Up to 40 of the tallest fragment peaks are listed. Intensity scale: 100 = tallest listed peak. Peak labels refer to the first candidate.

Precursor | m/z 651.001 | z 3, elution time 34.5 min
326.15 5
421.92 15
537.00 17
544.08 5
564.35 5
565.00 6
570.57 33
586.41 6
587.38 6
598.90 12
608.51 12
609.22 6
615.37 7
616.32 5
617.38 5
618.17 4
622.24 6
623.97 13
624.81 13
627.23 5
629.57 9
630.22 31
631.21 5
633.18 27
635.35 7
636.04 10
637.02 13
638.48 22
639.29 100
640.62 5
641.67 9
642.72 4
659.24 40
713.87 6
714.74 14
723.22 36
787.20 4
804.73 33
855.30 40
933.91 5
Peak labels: 421.92 is y(6)++, 544.08 is y(8)++, 608.51 is y(9)++, 659.24 is y(10)++, 723.22 is y(11)++, 804.73 is y(12)++, 537.00 is y(12)+++, 855.30 is y(13)++, 570.57 is y(13)+++, 635.35 is b(5), 633.18 is b(10)++, 326.15 is b(3)-H2O
Interpretation: ELTYQTEEDRK(cam)NVLR
Est. probability: 45%
Runners-up: ELTYQTEED(cam)RKNVLR [10%]; ELTYQTEE(cam)DRKNVLR [10%]; something unlisted [35%]
The doubt is over which residue is modified.

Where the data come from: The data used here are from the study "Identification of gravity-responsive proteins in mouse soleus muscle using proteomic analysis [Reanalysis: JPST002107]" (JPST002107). Sample origin: Mus musculus. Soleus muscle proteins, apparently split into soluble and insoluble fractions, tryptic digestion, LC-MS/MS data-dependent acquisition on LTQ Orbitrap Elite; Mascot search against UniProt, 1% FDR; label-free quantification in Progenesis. The digestion used trypsin. These spectra were measured on LTQ Orbitrap Elite. Fragment m/z values are accurate only to about 0.5.